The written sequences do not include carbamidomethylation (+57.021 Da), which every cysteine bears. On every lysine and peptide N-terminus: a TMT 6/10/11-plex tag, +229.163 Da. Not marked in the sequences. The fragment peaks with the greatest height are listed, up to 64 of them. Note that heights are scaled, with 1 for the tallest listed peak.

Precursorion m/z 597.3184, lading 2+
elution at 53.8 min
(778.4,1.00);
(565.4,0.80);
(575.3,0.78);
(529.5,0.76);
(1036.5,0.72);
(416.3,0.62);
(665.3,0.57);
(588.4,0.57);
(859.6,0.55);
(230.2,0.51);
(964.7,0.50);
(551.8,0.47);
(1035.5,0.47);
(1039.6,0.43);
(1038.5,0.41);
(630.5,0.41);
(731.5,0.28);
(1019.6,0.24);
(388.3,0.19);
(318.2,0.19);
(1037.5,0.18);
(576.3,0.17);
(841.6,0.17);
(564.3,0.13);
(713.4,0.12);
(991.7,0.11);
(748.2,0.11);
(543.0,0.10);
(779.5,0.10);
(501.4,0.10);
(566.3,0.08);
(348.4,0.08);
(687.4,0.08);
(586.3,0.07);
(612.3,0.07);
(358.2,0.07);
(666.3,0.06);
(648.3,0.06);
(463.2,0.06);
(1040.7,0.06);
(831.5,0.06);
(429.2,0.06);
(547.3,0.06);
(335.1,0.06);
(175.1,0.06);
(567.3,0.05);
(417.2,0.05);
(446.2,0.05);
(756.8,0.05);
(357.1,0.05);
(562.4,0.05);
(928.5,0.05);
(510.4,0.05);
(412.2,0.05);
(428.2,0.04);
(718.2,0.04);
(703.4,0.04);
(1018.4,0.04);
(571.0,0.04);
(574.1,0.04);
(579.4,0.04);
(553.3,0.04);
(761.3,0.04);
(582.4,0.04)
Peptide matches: {"WITTQCR": "99%"}
Modifications: only the fixed ones; Calculated monoisotopic mass: 1192.6226 Da; Error: -0.3 ppm; Explained intensity: 48%; Bond coverage: 6 of 6; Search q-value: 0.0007; Taxon: Homo sapiens; Peptide ends: one end was not made by the enzyme
Interpreted peaks: y1 175.1 | y2 335.1 | y3 463.2 | y4 564.3 | y5 665.3 | y6 778.4 | b1 416.3 | b2 529.5 | b3 630.5 | b4 731.5 | b5 859.6 | b6 1019.6 | y2-NH3 318.2 | y3-NH3 446.2 | y4-NH3 547.3 | y5-NH3 648.3 | y6-NH3 761.3 | b3-H2O 612.3 | b4-H2O 713.4 | b5-H2O 841.6 | a1 388.3 | a2 501.4 | p-H2O++ 588.4 | b1 isotope 417.2 | y5 isotope 666.3 | y6 isotope 779.5

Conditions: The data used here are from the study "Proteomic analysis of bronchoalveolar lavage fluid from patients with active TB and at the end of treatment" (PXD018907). Sample origin: Homo sapiens. Sample details: material: bronchoalveolar lavage fluid supernatant; mixed groups: active TB pretreatment and end of treatment in one TMT set; extract: albumin and IgG depleted, C18 StageTip fractionated peptides; fraction: fraction 6. Proteolysis: trypsin. The instrument was Orbitrap Fusion Lumos, and the fragmentation method was CID. MS2 resolution: low (0.5 m/z tolerance).